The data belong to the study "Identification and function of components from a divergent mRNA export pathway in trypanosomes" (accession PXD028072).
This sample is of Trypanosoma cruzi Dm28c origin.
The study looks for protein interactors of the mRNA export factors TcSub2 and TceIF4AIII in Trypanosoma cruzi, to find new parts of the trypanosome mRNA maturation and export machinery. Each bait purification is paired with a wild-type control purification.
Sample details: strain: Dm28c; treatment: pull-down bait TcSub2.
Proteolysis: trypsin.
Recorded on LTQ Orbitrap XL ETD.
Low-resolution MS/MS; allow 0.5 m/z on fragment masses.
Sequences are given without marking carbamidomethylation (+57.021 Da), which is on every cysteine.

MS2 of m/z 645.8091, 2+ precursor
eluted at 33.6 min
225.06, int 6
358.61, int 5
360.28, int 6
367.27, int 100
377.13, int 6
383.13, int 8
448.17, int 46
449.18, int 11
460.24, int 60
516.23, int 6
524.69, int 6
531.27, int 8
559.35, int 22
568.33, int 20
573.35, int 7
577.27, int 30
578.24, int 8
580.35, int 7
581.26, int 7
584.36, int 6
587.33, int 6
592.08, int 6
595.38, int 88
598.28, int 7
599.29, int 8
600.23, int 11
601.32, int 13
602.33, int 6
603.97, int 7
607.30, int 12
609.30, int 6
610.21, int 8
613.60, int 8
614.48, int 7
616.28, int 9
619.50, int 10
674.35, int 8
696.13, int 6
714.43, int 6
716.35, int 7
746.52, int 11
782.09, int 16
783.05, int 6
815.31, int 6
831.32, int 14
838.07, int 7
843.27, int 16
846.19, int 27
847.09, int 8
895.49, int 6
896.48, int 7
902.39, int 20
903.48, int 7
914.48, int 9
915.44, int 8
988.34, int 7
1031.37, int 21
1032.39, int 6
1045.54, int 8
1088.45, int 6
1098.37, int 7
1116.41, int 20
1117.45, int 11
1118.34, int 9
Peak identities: y3 +MAR 377.13, y4 +A 448.17, y5 +E 577.27, y6^2 +R 367.27, y8^2 +AD 460.24, y9^2 +E 524.69, y10^2 +S 568.33, b6 714.43, b7 +E 843.27, b8 +A 914.48, b9 +M 1045.54, b10 +A 1116.41, y6-17 716.35, y7-17 831.32, y8-17 902.39, y9-17 1031.37, b2-18 225.06, b8-18 896.48, b10-18 1098.37, a7 815.31, a10 1088.45, y4 M+1 449.18, y5 M+1 578.24, y8-17 M+1 903.48, y9-17 M+1 1032.39
Top candidate: [Acetyl]-LSEADREAMAR
P(correct): 90%
Lower-ranked matches: -
Modifications: acetylation on the N-terminus
Calculated mass: 1289.6034 Da
Mass error: +0.2 ppm
Bonds covered: 9 of 10
Precursor neutral mass: 1289.604 Da